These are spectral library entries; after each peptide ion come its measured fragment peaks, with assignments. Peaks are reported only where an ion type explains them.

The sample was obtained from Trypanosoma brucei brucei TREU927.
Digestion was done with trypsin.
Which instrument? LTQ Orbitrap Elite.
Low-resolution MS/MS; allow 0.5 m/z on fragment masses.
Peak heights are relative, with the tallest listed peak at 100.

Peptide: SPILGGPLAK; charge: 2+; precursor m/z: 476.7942
185.14 9 b2
280.20 5 b3-H2O
298.21 21 b3
383.34 12 a4
384.79 19 y8++
393.36 8 b4-H2O
411.28 46 b4
412.30 8 b4 isotope
433.51 18 y9++
485.39 11 y5
542.41 100 y6
543.39 23 y6 isotope
655.50 43 y7
656.53 15 y7 isotope
768.63 16 y8
769.67 5 y8 isotope
Estimated confidence: 99%

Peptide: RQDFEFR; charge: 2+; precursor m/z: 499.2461
157.17 3 y1-H2O
175.18 8 y1
305.21 9 y2-NH3
322.20 100 y2
383.28 5 b3-NH3
400.20 30 b3
401.28 7 b3 isotope
490.66 42 p-H2O++
547.41 8 b4
598.34 28 y4
599.34 10 y4 isotope
648.37 7 a5
659.35 9 b5-NH3
676.44 87 b5
677.33 22 b5 isotope
713.42 3 y5
841.44 6 y6
842.57 4 y6 isotope
Estimated confidence: 99%

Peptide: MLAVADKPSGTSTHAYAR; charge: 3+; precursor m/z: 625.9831
217.16 11 a2
245.16 7 b2
309.41 3 y5++
316.17 13 b3
387.36 4 a4
415.35 3 b4
480.31 7 y4
521.15 8 y15+++
544.87 38 y16+++
574.44 12 y11++
582.61 11 y17+++
638.55 18 y12++
695.86 16 y13++
731.65 58 y14++
781.09 35 y15++
816.69 100 y16++
873.26 13 y17++
1147.66 4 y11
1148.64 3 y11 isotope
Estimated confidence: 99%